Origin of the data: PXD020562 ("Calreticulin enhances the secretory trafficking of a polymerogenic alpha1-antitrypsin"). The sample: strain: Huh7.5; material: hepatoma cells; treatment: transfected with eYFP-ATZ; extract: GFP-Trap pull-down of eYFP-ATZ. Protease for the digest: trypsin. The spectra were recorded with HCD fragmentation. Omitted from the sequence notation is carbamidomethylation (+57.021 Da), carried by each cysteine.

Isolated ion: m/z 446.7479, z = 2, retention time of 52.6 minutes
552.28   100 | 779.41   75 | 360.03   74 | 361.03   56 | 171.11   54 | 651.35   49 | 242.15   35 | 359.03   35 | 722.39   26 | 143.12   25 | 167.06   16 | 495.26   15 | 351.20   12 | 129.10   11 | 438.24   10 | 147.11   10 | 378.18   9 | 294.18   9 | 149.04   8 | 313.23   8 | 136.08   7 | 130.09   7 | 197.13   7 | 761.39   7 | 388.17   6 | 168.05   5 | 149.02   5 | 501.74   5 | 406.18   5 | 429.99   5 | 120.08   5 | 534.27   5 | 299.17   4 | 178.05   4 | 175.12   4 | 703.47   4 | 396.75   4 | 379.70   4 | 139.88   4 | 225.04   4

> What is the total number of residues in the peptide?
10 amino acid residues.

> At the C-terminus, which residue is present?
Lysine, written K.

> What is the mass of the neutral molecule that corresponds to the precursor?
In daltons, 891.481, from (m/z − 1.00728) × 2.

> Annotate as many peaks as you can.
{"120.08": "imm(F)", "129.10": "y1-H2O", "130.09": "y1-NH3", "143.12": "a2", "147.11": "y1", "171.11": "b2", "242.15": "b3", "294.18": "y2", "351.20": "y3", "438.24": "y4", "495.26": "y5", "534.27": "y6-H2O", "552.28": "y6", "651.35": "y7", "722.39": "y8", "761.39": "y9-H2O", "779.41": "y9"}

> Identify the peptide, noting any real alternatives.
LGAVGGSGFK
Confidence: almost certain, 99%

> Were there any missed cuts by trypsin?
There are none.